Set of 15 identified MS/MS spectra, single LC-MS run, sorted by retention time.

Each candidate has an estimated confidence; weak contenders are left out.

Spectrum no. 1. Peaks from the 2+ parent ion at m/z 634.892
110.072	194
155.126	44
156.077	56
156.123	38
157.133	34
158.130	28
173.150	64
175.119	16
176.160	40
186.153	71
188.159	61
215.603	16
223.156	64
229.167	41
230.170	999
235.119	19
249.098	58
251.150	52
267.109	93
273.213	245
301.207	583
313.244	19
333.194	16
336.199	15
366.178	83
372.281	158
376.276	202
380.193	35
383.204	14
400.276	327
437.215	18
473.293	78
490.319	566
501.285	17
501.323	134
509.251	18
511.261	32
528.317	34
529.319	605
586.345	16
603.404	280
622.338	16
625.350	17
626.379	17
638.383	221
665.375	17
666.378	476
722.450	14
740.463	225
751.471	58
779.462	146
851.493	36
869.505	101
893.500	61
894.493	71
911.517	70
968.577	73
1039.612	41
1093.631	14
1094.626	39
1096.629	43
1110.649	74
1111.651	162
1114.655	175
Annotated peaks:
- 376.28: y1 +K(tmt)
- 490.32: y2 +N
- 603.40: y3 +I
- 740.46: y4 +H
- 869.51: y5 +E
- 968.58: y6 +V
- 301.21: b1 +(tmt)-A
- 400.28: b2 +V
- 529.32: b3 +E
- 666.38: b4 +H
- 779.46: b5 +I
- 893.50: b6 +N
- 473.29: y2-17
- 722.45: y4-18
- 851.49: y5-18
- 273.21: a1
- 372.28: a2
- 501.32: a3
- 638.38: a4
- 751.47: a5
- 626.38: parent-17^2
- 223.16: int. HI-28
- 249.10: int. EH-18
- 251.15: int. HI
- 267.11: int. EH
- 366.18: int. VEH
- 380.19: int. EHI
- 110.07: Imm-H
- 230.17: intact tag
Match: (tmt)-AVEHINK(tmt)
Probability: 99%
Formula: C51[13C]8H99N13[15N]2O15; Calculated monoisotopic mass: 1267.7654 Da

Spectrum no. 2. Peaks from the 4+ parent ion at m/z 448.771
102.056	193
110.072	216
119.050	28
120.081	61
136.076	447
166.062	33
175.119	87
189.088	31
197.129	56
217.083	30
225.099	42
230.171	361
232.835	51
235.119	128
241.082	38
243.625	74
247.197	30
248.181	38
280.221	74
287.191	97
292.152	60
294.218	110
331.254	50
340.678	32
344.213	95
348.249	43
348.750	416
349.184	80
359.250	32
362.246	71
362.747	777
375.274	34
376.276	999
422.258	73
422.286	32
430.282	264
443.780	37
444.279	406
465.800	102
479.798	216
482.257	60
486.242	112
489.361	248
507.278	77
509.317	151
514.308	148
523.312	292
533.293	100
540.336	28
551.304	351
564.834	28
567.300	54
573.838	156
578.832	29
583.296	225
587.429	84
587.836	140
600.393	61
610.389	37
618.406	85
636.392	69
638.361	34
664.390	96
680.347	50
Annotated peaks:
- 376.28: y1 +K(tmt)
- 489.36: y2 +I
- 618.41: y3 +E
- 587.43: b1 +(tmt)-K(tmt)
- 294.22: b1^2
- 362.75: b2^2 +H
- 444.28: b3^2 +Y
- 479.80: b4^2 +A
- 523.31: b5^2 +S
- 587.84: b6^2 +E
- 359.25: y1-17
- 600.39: y3-18
- 514.31: b5-18^2
- 578.83: b6-18^2
- 189.09: int. SE-28
- 217.08: int. SE
- 102.06: Imm-E
- 110.07: Imm-H
- 136.08: Imm-Y
- 230.17: intact tag
Match: (tmt)-K(tmt)HYASEEIK(tmt)
Probability: 99%
Formula: C73[13C]12H137N16[15N]3O22; Calculated monoisotopic mass: 1791.0499 Da

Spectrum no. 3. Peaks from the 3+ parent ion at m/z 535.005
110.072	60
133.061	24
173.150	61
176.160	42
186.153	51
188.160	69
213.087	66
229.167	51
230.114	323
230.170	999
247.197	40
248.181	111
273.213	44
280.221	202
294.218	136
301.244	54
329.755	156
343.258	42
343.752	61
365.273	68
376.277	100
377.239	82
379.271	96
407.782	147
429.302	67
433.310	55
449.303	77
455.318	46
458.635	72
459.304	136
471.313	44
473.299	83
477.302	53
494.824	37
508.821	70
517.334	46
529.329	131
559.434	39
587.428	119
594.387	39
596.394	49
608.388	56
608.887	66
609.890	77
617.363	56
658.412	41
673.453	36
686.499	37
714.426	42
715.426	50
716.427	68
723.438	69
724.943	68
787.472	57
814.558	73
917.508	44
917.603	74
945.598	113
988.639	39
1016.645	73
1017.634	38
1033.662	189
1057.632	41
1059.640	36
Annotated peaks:
- 658.41: y5
- 917.51: y7 +QM
- 587.43: b1 +(tmt)-K(tmt)
- 294.22: b1^2
- 686.50: b2 +V
- 343.75: b2^2
- 814.56: b3 +Q
- 407.78: b3^2
- 945.60: b4 +M
- 473.30: b4^2
- 559.43: a1
- 917.60: a4
- 529.33: parent-17^3
- 230.17: intact tag
Match: (tmt)-K(tmt)VQMLWALR
Probability: 90%
Formula: C69[13C]8H129N17[15N]2O15S; Calculated monoisotopic mass: 1601.9845 Da

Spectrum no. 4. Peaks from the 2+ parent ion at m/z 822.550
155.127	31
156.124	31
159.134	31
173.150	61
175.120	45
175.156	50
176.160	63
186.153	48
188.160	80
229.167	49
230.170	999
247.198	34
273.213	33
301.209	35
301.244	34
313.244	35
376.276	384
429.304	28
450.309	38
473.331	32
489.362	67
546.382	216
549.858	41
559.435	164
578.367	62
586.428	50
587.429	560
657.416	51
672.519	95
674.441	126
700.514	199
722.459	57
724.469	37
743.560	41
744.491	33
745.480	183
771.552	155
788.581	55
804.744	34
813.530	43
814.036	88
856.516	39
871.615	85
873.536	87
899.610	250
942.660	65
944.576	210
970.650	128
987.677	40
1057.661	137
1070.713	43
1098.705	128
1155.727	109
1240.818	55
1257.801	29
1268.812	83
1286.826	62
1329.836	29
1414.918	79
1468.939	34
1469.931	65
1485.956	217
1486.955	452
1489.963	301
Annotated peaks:
- 376.28: y1 +K(tmt)
- 489.36: y2 +L
- 546.38: y3 +G
- 674.44: y4 +Q
- 745.48: y5 +A
- 873.54: y6 +Q
- 944.58: y7 +A
- 1057.66: y8 +I
- 587.43: b1 +(tmt)-K(tmt)
- 700.51: b2 +I
- 771.55: b3 +A
- 899.61: b4 +Q
- 450.31: b4^2
- 970.65: b5 +A
- 1098.71: b6 +Q
- 549.86: b6^2
- 1155.73: b7 +G
- 578.37: b7^2
- 1268.81: b8 +L
- 657.42: y4-17
- 856.52: y6-17
- 559.44: a1
- 672.52: a2
- 743.56: a3
- 871.62: a4
- 1070.71: a6
- 1240.82: a8
- 814.04: parent-17^2
- 230.17: intact tag
Match: (tmt)-K(tmt)IAQAQGLK(tmt)
Probability: 90%
Formula: C66[13C]12H137N16[15N]3O18; Calculated monoisotopic mass: 1643.0703 Da

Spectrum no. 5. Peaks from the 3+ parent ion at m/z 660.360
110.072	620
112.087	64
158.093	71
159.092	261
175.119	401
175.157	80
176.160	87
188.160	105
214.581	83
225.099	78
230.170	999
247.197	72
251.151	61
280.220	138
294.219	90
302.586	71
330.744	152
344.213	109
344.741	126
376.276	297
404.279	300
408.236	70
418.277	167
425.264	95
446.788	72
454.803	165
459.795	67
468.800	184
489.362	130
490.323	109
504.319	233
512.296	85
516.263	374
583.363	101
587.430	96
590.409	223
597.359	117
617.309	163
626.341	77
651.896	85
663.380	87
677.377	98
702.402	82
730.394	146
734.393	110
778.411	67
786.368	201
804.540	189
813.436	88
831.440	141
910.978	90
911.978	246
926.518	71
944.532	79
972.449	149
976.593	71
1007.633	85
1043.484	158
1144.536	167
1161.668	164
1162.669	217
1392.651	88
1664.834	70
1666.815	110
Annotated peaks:
- 175.12: y1 +R
- 425.26: y3 +HL
- 512.30: y4 +S
- 626.34: y5 +N
- 786.37: y6 +C(cam)
- 972.45: y7 +W
- 1043.48: y8 +A
- 1144.54: y9 +T
- 1392.65: y11 +TF
- 587.43: b1 +(tmt)-K(tmt)
- 294.22: b1^2
- 344.74: b2^2 +T
- 418.28: b3^2 +F
- 468.80: b4^2 +T
- 1007.63: b5 +A
- 504.32: b5^2
- 597.36: b6^2 +W
- 677.38: b7^2 +C(cam)
- 734.39: b8^2 +N
- 158.09: y1-17
- 408.24: y3-17
- 459.80: b4-18^2
- 110.07: Imm-H
- 112.09: Imm-R-17
- 159.09: Imm-W
- 230.17: intact tag
Match: (tmt)-K(tmt)TFTAWC(cam)NSHLR
Probability: 90%
Formula: C83[13C]8H141N23[15N]2O22S; Calculated monoisotopic mass: 1978.0613 Da
Probable co-eluting peptide: (tmt)-NGDTITIK(tmt)/2 at m/z 660.40, with y1 376.28, y2 489.36, b3 516.26, y3 590.41, b4 617.31, b5 730.39, y5 804.54, b6 831.44, b7 944.53, y7 976.59

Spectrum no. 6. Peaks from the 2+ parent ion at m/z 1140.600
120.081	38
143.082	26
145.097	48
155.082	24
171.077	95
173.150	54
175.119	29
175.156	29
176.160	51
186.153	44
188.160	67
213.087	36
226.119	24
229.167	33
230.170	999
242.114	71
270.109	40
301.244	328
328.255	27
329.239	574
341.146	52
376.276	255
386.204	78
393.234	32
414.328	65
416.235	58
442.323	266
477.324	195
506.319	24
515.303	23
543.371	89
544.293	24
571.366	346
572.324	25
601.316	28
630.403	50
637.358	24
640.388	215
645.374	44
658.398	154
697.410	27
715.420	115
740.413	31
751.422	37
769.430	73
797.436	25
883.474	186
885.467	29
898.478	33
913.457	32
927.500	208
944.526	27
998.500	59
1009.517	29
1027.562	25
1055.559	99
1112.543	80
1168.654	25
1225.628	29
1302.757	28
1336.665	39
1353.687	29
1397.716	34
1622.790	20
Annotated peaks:
- 376.28: y1 +K(tmt)
- 477.32: y2 +T
- 640.39: y3 +Y
- 769.43: y4 +E
- 883.47: y5 +N
- 998.50: y6 +D
- 1112.54: y7 +N
- 1225.63: y8 +L
- 1353.69: y9 +Q
- 1622.79: y12 +GPD
- 329.24: b1 +(tmt)-V
- 442.32: b2 +I
- 571.37: b3 +E
- 658.40: b4 +S
- 715.42: b5 +G
- 927.50: b7 +PD
- 1055.56: b8 +Q
- 1397.72: b11 +LND
- 751.42: y4-18
- 1336.67: y9-17
- 697.41: b5-18
- 301.24: a1
- 414.33: a2
- 543.37: a3
- 630.40: a4
- 1027.56: a8
- 155.08: int. GP
- 213.09: int. PD
- 242.11: int. SGP
- 270.11: int. GPD
- 341.15: int. PDQ
- 230.17: intact tag
Match: (tmt)-VIESGPDQLNDNEYTK(tmt)
Probability: 99%
Formula: C93[13C]8H160N22[15N]2O35; Calculated monoisotopic mass: 2279.1687 Da

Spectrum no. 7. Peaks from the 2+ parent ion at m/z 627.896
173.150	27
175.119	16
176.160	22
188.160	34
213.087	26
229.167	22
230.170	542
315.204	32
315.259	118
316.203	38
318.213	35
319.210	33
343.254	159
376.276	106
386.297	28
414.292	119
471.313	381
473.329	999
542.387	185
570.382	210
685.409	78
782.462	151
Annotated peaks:
- 376.28: y1 +K(tmt)
- 473.33: y2 +P
- 685.41: y4 +PD
- 343.25: b1 +(tmt)-L
- 414.29: b2 +A
- 471.31: b3 +G
- 570.38: b4 +V
- 782.46: b6 +PD
- 315.26: a1
- 386.30: a2
- 542.39: a4
- 213.09: int. PD
- 230.17: intact tag
Match: (tmt)-LAGVPDPK(tmt)
Probability: 99%
Formula: C52[13C]8H101N11[15N]2O15; Calculated monoisotopic mass: 1253.7749 Da

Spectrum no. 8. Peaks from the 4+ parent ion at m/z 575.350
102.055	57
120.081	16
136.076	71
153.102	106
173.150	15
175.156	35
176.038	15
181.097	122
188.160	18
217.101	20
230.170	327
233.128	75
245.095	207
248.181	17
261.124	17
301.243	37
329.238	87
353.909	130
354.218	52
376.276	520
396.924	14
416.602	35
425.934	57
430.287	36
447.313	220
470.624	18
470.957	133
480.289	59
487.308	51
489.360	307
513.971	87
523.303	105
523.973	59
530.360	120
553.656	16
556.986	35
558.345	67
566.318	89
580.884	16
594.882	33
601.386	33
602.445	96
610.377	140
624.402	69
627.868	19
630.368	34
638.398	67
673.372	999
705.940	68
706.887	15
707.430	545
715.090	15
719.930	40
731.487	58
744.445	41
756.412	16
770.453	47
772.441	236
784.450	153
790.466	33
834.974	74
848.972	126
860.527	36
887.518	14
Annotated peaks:
- 376.28: y1 +K(tmt)
- 489.36: y2 +L
- 602.45: y3 +L
- 731.49: y4 +E
- 860.53: y5 +E
- 530.36: b3^2 +(tmt)-K(tmt)K(tmt)D
- 353.91: b3^3
- 594.88: b4^2 +E
- 396.92: b4^3
- 638.40: b5^2 +S
- 425.93: b5^3
- 719.93: b6^2 +Y
- 480.29: b6^3
- 784.45: b7^2 +E
- 523.30: b7^3
- 848.97: b8^2 +E
- 566.32: b8^3
- 102.06: Imm-E
- 136.08: Imm-Y
- 230.17: intact tag
Match: (tmt)-K(tmt)K(tmt)DESYEELLK(tmt)
Probability: 99%
Formula: C93[13C]16H180N18[15N]4O30; Calculated monoisotopic mass: 2297.3654 Da

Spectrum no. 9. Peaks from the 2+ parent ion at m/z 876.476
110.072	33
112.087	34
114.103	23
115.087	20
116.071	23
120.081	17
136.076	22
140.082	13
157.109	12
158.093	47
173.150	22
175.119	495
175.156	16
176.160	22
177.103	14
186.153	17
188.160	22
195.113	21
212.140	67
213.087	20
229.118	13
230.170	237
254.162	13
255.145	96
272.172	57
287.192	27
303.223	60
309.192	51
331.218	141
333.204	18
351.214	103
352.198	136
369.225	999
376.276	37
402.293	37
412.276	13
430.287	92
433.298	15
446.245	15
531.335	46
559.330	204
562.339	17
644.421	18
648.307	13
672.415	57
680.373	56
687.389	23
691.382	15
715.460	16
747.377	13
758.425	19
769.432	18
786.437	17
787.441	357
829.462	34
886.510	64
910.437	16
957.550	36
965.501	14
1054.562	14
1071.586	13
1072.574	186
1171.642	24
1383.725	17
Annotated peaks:
- 175.12: y1 +R
- 272.17: y2 +P
- 369.23: y3 +P
- 680.37: y6 +VPD
- 965.50: y9 +VAD
- 331.22: b1 +(tmt)-T
- 430.29: b2 +V
- 559.33: b3 +E
- 672.42: b4 +L
- 787.44: b5 +D
- 886.51: b6 +V
- 957.55: b7 +A
- 1072.57: b8 +D
- 1171.64: b9 +V
- 1383.73: b11 +PD
- 157.11: y1-18
- 158.09: y1-17
- 254.16: y2-18
- 255.15: y2-17
- 351.21: y3-18
- 352.20: y3-17
- 412.28: b2-18
- 769.43: b5-18
- 1054.56: b8-18
- 303.22: a1
- 402.29: a2
- 531.34: a3
- 644.42: a4
- 195.11: int. PP
- 213.09: int. PD
- 229.12: int. VE
- 112.09: Imm-R-17
- 230.17: intact tag
Match: (tmt)-TVELDVADVPDPPR
Probability: 99%
Formula: C74[13C]4H127N18[15N]O26; Calculated monoisotopic mass: 1750.9304 Da

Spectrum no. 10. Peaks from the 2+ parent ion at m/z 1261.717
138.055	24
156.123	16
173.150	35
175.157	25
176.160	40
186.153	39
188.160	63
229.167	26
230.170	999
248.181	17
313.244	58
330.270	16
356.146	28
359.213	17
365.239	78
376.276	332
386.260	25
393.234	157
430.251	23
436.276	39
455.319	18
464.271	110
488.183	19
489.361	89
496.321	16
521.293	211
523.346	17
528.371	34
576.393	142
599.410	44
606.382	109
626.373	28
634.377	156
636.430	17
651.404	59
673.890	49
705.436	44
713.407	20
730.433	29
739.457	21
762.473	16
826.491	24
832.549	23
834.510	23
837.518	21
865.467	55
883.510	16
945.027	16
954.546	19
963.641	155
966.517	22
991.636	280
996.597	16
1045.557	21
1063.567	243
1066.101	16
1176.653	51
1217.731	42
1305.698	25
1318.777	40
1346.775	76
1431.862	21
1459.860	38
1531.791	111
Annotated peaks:
- 376.28: y1 +K(tmt)
- 489.36: y2 +L
- 576.39: y3 +S
- 705.44: y4 +E
- 865.47: y5 +C(cam)
- 966.52: y6 +T
- 1063.57: y7 +P
- 1176.65: y8 +L
- 1305.70: y9 +E
- 1531.79: y11 +PE
- 945.03: y12^2 +K(tmt)
- 393.23: b1 +(tmt)-Y
- 464.27: b2 +A
- 521.29: b3 +G
- 634.38: b4 +L
- 991.64: b5 +K(tmt)
- 1217.73: b7 +PE
- 1346.78: b8 +E
- 673.89: b8^2
- 1459.86: b9 +L
- 730.43: b9^2
- 1045.56: y7-18
- 365.24: a1
- 436.28: a2
- 606.38: a4
- 963.64: a5
- 1318.78: a8
- 1431.86: a9
- 356.15: int. PEE
- 455.32: int. K(tmt)P
- 488.18: int. PTC(cam)E
- 528.37: int. GLK(tmt)
- 599.41: int. AGLK(tmt)
- 713.41: int. K(tmt)PEE
- 230.17: intact tag
Match: (tmt)-YAGLK(tmt)PEELPTC(cam)ESLK(tmt)
Probability: 99%
Formula: C105[13C]12H191N22[15N]3O33S; Calculated monoisotopic mass: 2521.4070 Da

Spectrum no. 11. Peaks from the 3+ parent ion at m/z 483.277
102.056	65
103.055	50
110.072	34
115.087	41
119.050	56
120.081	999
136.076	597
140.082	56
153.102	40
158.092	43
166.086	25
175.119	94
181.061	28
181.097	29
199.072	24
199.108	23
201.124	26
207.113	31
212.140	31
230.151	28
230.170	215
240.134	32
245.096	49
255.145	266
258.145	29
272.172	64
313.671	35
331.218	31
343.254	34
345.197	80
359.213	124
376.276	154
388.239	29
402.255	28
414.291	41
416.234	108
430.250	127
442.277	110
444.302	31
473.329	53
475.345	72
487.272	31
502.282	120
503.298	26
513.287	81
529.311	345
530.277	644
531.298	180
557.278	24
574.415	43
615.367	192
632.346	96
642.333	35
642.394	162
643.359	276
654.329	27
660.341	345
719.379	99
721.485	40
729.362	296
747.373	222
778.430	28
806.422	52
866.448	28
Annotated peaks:
- 175.12: y1 +R
- 272.17: y2 +P
- 442.28: y4 +GL
- 529.31: y5 +S
- 642.39: y6 +I
- 345.20: b1 +(tmt)-D
- 416.23: b2 +A
- 530.28: b3 +N
- 643.36: b4 +L
- 806.42: b5 +Y
- 158.09: y1-17
- 255.15: y2-17
- 388.24: a2
- 502.28: a3
- 615.37: a4
- 778.43: a5
- 201.12: int. IS
- 240.13: int. ISG-18
- 258.15: int. ISG
- 136.08: Imm-Y
- 230.17: intact tag
Match: (tmt)-DANLYISGLPR
Probability: 99%
Formula: C62[13C]4H107N16[15N]O19; Calculated monoisotopic mass: 1446.8034 Da

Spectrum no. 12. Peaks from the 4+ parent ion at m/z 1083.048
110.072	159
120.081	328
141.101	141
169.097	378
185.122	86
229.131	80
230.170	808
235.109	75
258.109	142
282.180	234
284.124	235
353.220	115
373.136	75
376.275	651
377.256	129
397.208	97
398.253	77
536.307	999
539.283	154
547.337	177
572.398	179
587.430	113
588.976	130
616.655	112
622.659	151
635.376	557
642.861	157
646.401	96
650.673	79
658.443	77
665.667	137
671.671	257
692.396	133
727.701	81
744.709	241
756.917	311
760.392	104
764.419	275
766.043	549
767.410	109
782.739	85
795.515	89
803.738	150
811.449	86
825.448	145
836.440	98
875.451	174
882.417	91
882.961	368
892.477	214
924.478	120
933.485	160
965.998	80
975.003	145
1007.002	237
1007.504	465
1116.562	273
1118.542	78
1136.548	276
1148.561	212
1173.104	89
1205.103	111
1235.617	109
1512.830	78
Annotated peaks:
- 376.28: y1 +K(tmt)
- 536.31: y2 +C(cam)
- 635.38: y3 +V
- 764.42: y4 +E
- 892.48: y5 +Q
- 1007.50: y6 +D
- 1136.55: y7 +E
- 1235.62: y8 +V
- 587.43: b1 +(tmt)-K(tmt)
- 642.86: b7^2
- 692.40: b8^2 +V
- 1512.83: b9 +E
- 756.92: b9^2
- 825.45: b10^2 +H
- 882.96: b11^2 +D
- 588.98: b11^3
- 933.49: b12^2 +T
- 622.66: b12^3
- 1007.00: b13^2 +M(ox)
- 671.67: b13^3
- 727.70: b15^3 +PA
- 1148.56: b16^2 +D
- 766.04: b16^3
- 1205.10: b17^2 +L
- 803.74: b17^3
- 875.45: y5-17
- 1118.54: y7-18
- 924.48: b12-18^2
- 141.10: int. PA-28
- 169.10: int. PA
- 258.11: int. QE
- 282.18: int. LPA
- 284.12: int. PAD
- 353.22: int. PAIA
- 373.14: int. EDQ
- 397.21: int. PADL
- 539.28: int. PAIAAD
- 110.07: Imm-H
- 120.08: Imm-F
- 230.17: intact tag
Match: (tmt)-K(tmt)AHC(cam)LSEVEHDTM(ox)PADLPAIAADFVEDQEVC(cam)K(tmt)
Probability: 99%
Formula: C178[13C]12H301N44[15N]3O61S3; Calculated monoisotopic mass: 4328.1372 Da

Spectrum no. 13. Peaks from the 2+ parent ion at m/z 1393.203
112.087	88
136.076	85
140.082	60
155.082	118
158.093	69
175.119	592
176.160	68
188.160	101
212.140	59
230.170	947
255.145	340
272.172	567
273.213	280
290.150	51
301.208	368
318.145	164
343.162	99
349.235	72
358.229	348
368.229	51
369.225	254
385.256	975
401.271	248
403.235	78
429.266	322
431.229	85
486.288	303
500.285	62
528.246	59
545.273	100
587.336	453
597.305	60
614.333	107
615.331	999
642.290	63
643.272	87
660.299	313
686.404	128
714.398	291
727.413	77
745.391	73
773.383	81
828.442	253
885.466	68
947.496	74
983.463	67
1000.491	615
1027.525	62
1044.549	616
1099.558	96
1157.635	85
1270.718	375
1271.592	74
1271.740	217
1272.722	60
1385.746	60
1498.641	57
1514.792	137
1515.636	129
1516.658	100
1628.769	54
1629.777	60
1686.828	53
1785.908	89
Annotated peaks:
- 175.12: y1 +R
- 272.17: y2 +P
- 385.26: y3 +I
- 500.29: y4 +D
- 614.33: y5 +N
- 727.41: y6 +L
- 947.50: y8 +GY
- 1044.55: y9 +P
- 1157.64: y10 +L
- 1270.72: y11 +L
- 1385.75: y12 +D
- 1514.79: y13 +E
- 1686.83: y15 +GD
- 1785.91: y16 +V
- 301.21: b1 +(tmt)-A
- 358.23: b2 +G
- 429.27: b3 +A
- 486.29: b4 +G
- 615.33: b5 +E
- 714.40: b6 +V
- 828.44: b7 +N
- 885.47: b8 +G
- 1000.49: b9 +D
- 1099.56: b10 +V
- 1628.77: b15
- 158.09: y1-17
- 255.15: y2-17
- 368.23: y3-17
- 597.31: y5-17
- 1027.53: y9-17
- 983.46: b9-17
- 1498.64: b14-17
- 273.21: a1
- 401.27: a3
- 587.34: a5
- 686.40: a6
- 155.08: int. PG
- 318.15: int. PGY
- 343.16: int. EVN
- 431.23: int. LPGY
- 545.27: int. PGYLN
- 660.30: int. PGYLND
- 112.09: Imm-R-17
- 136.08: Imm-Y
- 230.17: intact tag
- 1629.78: b15 iso1
Match: (tmt)-AGAGEVNGDVGDEDLLPGYLNDIPR
Probability: 99%
Formula: C117[13C]4H190N31[15N]O43; Calculated monoisotopic mass: 2784.3769 Da

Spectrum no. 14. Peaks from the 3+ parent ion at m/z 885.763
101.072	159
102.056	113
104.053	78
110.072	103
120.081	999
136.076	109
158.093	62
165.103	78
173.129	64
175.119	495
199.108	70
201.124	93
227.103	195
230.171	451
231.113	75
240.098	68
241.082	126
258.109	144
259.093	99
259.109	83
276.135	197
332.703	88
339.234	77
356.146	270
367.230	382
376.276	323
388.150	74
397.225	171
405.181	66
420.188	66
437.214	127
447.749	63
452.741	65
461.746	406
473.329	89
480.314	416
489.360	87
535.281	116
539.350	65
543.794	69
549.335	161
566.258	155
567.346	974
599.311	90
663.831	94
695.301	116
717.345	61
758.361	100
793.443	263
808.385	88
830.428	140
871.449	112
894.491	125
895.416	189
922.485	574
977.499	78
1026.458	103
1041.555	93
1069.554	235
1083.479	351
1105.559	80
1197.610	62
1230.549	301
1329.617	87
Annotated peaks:
- 175.12: y1 +R
- 437.21: y3 +FD
- 566.26: y4 +E
- 695.30: y5 +E
- 808.39: y6 +I
- 895.42: y7 +S
- 1026.46: y8 +M
- 1083.48: y9 +G
- 1230.55: y10 +F
- 1329.62: y11 +V
- 367.23: b1 +(tmt)-H
- 480.31: b2 +L
- 567.35: b3 +S
- 332.70: b4^2 +P
- 793.44: b5 +E
- 397.23: b5^2
- 922.49: b6 +E
- 461.75: b6^2
- 1069.55: b7 +F
- 535.28: b7^2
- 1197.61: b8 +Q
- 599.31: b8^2
- 663.83: b9^2 +E
- 158.09: y1-17
- 420.19: y3-17
- 549.34: b3-18
- 452.74: b6-18^2
- 339.23: a1
- 539.35: a3
- 894.49: a6
- 1041.56: a7
- 173.13: int. LS-28
- 199.11: int. PE-28
- 201.12: int. LS
- 227.10: int. PE
- 240.10: int. QE-18
- 241.08: int. EE-18
- 258.11: int. QE
- 259.09: int. EE
- 276.14: int. FQ
- 356.15: int. PEE
- 405.18: int. EFQ
- 101.07: Imm-Q
- 102.06: Imm-E
- 104.05: Imm-M
- 110.07: Imm-H
- 120.08: Imm-F
- 230.17: intact tag
Match: (tmt)-HLSPEEFQEVFGMSIEEFDR
Probability: 99%
Formula: C116[13C]4H176N27[15N]O38S; Calculated monoisotopic mass: 2654.2526 Da

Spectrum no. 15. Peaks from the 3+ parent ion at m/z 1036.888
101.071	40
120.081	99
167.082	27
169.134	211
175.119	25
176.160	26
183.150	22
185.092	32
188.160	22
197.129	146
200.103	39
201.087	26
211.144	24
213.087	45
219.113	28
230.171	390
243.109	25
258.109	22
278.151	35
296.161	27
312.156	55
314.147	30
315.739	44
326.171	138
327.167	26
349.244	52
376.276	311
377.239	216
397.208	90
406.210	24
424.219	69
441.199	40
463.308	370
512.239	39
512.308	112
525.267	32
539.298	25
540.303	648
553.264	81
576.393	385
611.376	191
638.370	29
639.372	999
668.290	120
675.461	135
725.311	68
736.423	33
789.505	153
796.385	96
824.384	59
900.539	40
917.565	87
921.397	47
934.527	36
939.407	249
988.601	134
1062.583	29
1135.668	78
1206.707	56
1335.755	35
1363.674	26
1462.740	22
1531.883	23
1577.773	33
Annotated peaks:
- 376.28: y1 +K(tmt)
- 463.31: y2 +S
- 576.39: y3 +L
- 675.46: y4 +V
- 789.51: y5 +N
- 917.57: y6 +Q
- 988.60: y7 +A
- 1135.67: y8 +F
- 1206.71: y9 +A
- 1335.76: y10 +E
- 1531.88: y12 +PV
- 377.24: b1 +(tmt)-F
- 540.30: b2 +Y
- 639.37: b3 +V
- 736.42: b4 +P
- 934.53: b6 +PT
- 1062.58: b7 +Q
- 1363.67: b10 +EDG
- 1462.74: b11 +V
- 1577.77: b12 +D
- 900.54: y6-17
- 349.24: a1
- 512.31: a2
- 611.38: a3
- 169.13: int. VP-28
- 185.09: int. DP-28
- 197.13: int. VP
- 200.10: int. AQ
- 201.09: int. EA
- 213.09: int. DP
- 219.11: int. AF
- 243.11: int. QN
- 258.11: int. QE
- 278.15: int. PPT-18
- 296.16: int. PPT
- 312.16: int. VDP
- 314.15: int. AQN
- 326.17: int. PVE
- 327.17: int. PTQ
- 397.21: int. PVEA
- 424.22: int. PPTQ
- 441.20: int. DPVE
- 553.26: int. PPTQE
- 668.29: int. PPTQED
- 101.07: Imm-Q
- 120.08: Imm-F
- 230.17: intact tag
Match: (tmt)-FYVPPTQEDGVDPVEAFAQNVLSK(tmt)
Probability: 99%
Formula: C137[13C]8H220N30[15N]2O43; Calculated monoisotopic mass: 3107.6221 Da

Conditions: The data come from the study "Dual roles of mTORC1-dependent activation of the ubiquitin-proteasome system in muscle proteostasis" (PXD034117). organism=Mus musculus. Sample conditions: material: skeletal muscle. The protease used was trypsin. The instrument in this experiment was Q Exactive HF.